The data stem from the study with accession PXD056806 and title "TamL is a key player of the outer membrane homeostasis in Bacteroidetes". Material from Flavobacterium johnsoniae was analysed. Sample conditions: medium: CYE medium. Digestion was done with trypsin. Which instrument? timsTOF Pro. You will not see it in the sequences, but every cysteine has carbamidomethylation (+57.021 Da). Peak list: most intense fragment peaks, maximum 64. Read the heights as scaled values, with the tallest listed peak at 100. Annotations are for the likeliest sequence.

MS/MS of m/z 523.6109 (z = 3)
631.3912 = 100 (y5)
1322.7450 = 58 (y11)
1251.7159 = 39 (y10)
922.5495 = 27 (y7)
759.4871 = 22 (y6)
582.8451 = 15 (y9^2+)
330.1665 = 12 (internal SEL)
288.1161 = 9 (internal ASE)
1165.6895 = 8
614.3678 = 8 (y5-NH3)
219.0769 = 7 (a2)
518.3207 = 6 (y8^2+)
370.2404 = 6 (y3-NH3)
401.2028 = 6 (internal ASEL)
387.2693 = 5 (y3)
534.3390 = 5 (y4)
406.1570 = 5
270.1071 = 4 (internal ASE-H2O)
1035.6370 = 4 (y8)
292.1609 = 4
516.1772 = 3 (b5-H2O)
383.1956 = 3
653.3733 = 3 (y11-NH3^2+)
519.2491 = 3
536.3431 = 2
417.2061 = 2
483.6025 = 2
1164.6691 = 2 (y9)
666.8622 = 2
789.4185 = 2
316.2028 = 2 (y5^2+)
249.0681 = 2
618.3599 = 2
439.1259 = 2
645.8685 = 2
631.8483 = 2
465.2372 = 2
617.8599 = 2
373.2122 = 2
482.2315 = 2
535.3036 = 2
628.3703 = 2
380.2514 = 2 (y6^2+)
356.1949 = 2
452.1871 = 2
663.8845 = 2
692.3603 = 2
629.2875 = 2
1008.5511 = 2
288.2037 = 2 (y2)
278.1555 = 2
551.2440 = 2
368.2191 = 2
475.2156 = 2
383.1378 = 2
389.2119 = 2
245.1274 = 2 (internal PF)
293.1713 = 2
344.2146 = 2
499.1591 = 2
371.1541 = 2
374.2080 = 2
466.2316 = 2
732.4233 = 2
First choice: DMASELYKPFVIR (confident)
Elemental formula: C72H113N17O20S
Precursor mass error: +2.6 ppm
Intensity explained: 80%
Backbone bonds with an ion: 10 of 12
From protein: DNA-directed RNA polymerase subunit beta' (rpoC, A5FIJ4)
Position in protein: 392-404
Organism: Flavobacterium johnsoniae
Stretches of unproven order: D1-M2, I12-R13